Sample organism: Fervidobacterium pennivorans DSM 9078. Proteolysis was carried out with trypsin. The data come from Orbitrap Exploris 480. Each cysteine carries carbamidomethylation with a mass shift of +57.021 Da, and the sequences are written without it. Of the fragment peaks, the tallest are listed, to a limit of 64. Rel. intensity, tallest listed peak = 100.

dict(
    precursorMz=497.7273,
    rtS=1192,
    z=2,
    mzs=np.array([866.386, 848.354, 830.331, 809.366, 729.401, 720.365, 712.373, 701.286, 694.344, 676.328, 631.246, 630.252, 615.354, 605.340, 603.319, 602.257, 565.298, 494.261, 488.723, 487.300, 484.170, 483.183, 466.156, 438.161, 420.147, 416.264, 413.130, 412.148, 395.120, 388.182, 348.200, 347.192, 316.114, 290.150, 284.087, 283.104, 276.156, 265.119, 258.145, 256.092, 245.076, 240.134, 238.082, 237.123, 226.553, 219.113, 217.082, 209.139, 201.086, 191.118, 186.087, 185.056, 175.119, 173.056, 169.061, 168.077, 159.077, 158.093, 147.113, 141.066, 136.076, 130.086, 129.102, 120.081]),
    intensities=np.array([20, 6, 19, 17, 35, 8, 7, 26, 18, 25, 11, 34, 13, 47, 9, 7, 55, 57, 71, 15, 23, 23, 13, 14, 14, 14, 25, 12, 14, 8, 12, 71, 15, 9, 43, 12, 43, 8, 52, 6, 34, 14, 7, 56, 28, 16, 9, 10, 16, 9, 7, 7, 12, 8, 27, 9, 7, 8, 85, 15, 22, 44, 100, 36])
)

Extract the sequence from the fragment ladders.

Precursor: m/z 497.7273; charge: 2+; neutral mass: 993.440 Da.

y ladder as read from the C-terminus, with water plus a proton (19.018) as the base:
y1 147.113: +128.095 = K
y2 276.156: +129.043 = E
y3 347.192: +71.036 = A
y4 494.261: +147.069 = F
y5 565.298: +71.037 = A
y6 694.344: +129.046 = E
y7 809.366: +115.022 = D
y8 866.386: +57.020 = G
Last y ion to whole peptide (MH+): 128.06 = Q

Result: QGDEAFAEK, 993.440 Da (calculated).

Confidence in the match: 0.99
Marked peaks:
| m/z | ion |
|---|---|
| 129.102 | y1-H2O |
| 147.113 | y1 |
| 347.192 | y3 |
| 488.723 | parent-H2O++ |
| 494.261 | y4 |
| 565.298 | y5 |
| 258.145 | y2-H2O |
| 130.086 | y1-NH3 |
| 276.156 | y2 |
| 284.087 | b3-NH3 |
| 120.081 | Imm-F |
| 245.076 | internal-DE |
| 630.252 | b6-H2O |
| 169.061 | b2-NH3 |
| 701.286 | b7-H2O |
| 413.130 | b4-NH3 |
| 676.328 | y6-H2O |
| 483.183 | b5-H2O |
| 484.170 | b5-NH3 |
| 866.386 | y8 |
| 830.331 | b8-H2O |
| 694.344 | y6 |
| 809.366 | y7 |
| 201.086 | internal-EA |
| 219.113 | internal-AF |
| 316.114 | internal-DEA |
| 412.148 | b4-H2O |
| 283.104 | b3-H2O |
| 168.077 | b2-H2O |
| 290.150 | internal-AFA |
| 191.118 | internal-AF-CO |
| 217.082 | internal-DE-CO |
| 173.056 | internal-GD |
| 158.093 | a2 |
| 186.087 | b2 |
Looks chimeric with: TYNQAGIAR [z=2] - y1 175.119, b2 265.119, y4 416.264, y5 487.300, y6 615.354, y7 729.401